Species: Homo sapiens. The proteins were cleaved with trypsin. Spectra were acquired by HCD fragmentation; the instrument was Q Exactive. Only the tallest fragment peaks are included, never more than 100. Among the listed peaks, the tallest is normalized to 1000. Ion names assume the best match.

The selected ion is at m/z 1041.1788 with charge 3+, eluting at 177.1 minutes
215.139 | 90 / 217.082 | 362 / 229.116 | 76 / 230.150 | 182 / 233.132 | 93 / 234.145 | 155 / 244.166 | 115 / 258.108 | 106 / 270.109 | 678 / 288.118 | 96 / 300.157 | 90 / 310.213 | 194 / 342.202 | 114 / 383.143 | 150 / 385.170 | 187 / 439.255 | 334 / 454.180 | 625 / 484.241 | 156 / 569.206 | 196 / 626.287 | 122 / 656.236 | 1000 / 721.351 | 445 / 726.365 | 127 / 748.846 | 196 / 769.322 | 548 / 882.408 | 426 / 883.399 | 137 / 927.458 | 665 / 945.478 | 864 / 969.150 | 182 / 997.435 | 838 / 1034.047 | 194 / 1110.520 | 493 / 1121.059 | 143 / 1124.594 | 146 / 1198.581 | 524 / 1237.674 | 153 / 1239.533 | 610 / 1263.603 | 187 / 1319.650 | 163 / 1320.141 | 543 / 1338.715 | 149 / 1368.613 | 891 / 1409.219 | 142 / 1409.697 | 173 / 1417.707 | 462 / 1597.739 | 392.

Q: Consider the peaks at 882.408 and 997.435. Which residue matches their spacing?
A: Gap 115.027: aspartate (D), residue mass 115.027.

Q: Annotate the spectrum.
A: {"internal-IT": 215.139, "b2": 217.082, "internal-TK": 230.150, "y2": 234.145, "b3-H2O": 270.109, "b3": 288.118, "internal-LEG": 300.157, "internal-PVL": 310.213, "internal-VLE": 342.202, "y3": 383.143, "b4": 385.170, "internal-PVLE": 439.255, "y4": 454.180, "b5": 484.241, "y5": 569.206, "y6": 656.236, "b7": 726.365, "y13^2": 748.846, "y7": 769.322, "y8": 882.408, "y25^3": 945.478, "y26^3": 969.150, "y9": 997.435, "y10": 1110.520, "y21^2": 1198.581, "y23^2": 1319.650, "y12": 1368.613, "y25^2": 1417.707, "y14": 1597.739}

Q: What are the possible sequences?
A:
#1 DTAPVLEGLKEEEITKEEIDILSDAC[Methylthio]SK, 99%